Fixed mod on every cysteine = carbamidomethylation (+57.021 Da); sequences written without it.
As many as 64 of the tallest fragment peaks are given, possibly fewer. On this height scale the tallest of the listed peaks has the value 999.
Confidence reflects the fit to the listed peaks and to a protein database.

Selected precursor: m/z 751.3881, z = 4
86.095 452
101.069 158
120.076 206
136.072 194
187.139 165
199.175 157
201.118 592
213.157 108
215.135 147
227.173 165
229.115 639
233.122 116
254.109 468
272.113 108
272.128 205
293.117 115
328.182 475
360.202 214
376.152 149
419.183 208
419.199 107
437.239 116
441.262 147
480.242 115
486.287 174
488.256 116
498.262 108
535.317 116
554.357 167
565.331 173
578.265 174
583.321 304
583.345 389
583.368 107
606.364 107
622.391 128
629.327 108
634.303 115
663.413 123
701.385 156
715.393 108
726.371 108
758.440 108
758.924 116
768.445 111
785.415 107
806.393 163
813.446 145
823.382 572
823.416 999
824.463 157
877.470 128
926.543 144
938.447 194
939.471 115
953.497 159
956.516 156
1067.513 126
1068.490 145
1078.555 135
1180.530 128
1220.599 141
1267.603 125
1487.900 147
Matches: {"DLVILLYETALLSSGFSLEDPQTHANR": "probable"}
PTMs: none | Molecular formula: C134H212N34O44 | Precursor error: -5.4 ppm | Share of listed intensity explained: 35% | Bonds covered: 10 of 26 | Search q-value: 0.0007 | From protein: Heat shock protein HSP 90-alpha (HSP90AA1, P07900) | Position in protein: 661-687 | Protein's organism: Homo sapiens | Measured neutral mass: 3001.523 Da
Fragment matches:
y3	360.202
y6	726.371
y7	823.416
y8	938.447
y11	1267.603
y11²⁺	634.303
y15²⁺	823.382
b2	229.115
b3	328.182
b4	441.262
b5	554.357
y7-NH3	806.393
immonium L/I	86.095

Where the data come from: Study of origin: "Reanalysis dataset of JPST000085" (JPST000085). This sample is of Homo sapiens origin. The sample: strain: 585A1 induced pluripotent stem cell line; material: cells. Cleavage enzyme: trypsin. Note that the instrument was TripleTOF 5600.